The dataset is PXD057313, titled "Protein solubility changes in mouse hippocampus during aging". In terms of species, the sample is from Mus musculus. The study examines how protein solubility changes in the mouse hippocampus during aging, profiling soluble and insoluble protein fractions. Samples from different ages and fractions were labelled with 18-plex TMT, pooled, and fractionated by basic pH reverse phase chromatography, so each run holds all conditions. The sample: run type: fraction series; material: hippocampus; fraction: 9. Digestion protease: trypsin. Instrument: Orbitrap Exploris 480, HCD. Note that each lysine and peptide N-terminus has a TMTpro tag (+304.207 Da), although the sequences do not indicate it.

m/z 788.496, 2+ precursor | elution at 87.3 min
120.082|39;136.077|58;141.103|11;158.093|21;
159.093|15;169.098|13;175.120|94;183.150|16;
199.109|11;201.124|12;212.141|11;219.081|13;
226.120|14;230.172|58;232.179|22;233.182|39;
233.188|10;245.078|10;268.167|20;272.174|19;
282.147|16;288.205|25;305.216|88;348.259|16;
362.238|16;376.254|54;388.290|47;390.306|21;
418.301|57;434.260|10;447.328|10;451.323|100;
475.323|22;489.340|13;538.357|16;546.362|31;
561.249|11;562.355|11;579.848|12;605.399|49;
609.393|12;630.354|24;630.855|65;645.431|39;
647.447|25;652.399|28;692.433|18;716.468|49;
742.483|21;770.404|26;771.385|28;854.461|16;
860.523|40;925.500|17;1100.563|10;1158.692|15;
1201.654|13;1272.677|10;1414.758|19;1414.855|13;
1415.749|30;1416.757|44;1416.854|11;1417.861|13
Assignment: GLAVAPASPGK
Confidence in the match: 99%
Close rivals: -
PTMs: only the fixed ones | Formula: C59[13C]14H124N14[15N]4O19 | Calculated monoisotopic mass: 1574.9641 Da | Cleavages seen: 8 of 10 | From protein: NHS-like protein 3 (Nhsl3, A2A7S8) | Residues: 536-546 | Protein's organism: Mus musculus | Residues the ladder does not order: P6-A7, P9-G10
Peak identities: internal VAP = 268.167, whole tag = 305.216, b1 = 362.238, a2 = 447.328, y1 = 451.323, b2 = 475.323, b3 = 546.362, y3 = 605.399, b4 = 645.431, y4 = 692.433, b5 = 716.468, y6 = 860.523